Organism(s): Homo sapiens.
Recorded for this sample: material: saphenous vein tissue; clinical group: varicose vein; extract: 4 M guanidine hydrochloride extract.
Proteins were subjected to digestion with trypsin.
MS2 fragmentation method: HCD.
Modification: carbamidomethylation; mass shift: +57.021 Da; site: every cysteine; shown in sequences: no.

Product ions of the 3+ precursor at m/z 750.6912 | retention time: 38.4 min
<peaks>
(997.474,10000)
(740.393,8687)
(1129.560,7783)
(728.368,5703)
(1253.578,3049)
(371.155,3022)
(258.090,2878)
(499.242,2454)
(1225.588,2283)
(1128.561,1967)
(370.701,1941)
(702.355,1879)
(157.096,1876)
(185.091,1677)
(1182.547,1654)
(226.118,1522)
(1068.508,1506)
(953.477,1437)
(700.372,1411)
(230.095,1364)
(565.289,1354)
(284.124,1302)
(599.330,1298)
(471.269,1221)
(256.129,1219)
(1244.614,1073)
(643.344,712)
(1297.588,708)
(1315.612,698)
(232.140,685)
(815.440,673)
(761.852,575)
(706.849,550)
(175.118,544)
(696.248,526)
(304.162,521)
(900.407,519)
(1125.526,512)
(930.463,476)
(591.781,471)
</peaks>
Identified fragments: 997.47 y8+; 740.39 y6+; 728.37 b6+; 1253.58 b12+; 258.09 internal-PC; 499.24 y8++; 1225.59 a12+; 370.70 y6++; 1182.55 b11+; 226.12 internal-PQ; 1068.51 b9+; 953.48 b8+; 700.37 a6+; 230.10 internal-PC-CO; 599.33 b5+; 471.27 b4+; 643.34 y5+; 1297.59 y12+; 761.85 y14++; 175.12 y1+; 304.16 y2+; 1125.53 b10+; 591.78 b11++
Match: RSVQQEPQN[+0.9840]GGAPCPPLEER [0.99]
Formula: C92H148N30O34S | Calculated monoisotopic mass: 2249.0495 Da | Matched intensity: 66% | Cleavages seen: 12 of 19 | Protein's organism: Homo sapiens | Neutral mass: 2249.052 Da | Residues the ladder does not order: R1-Q4, P7-Q8, P13-C14, P16-E18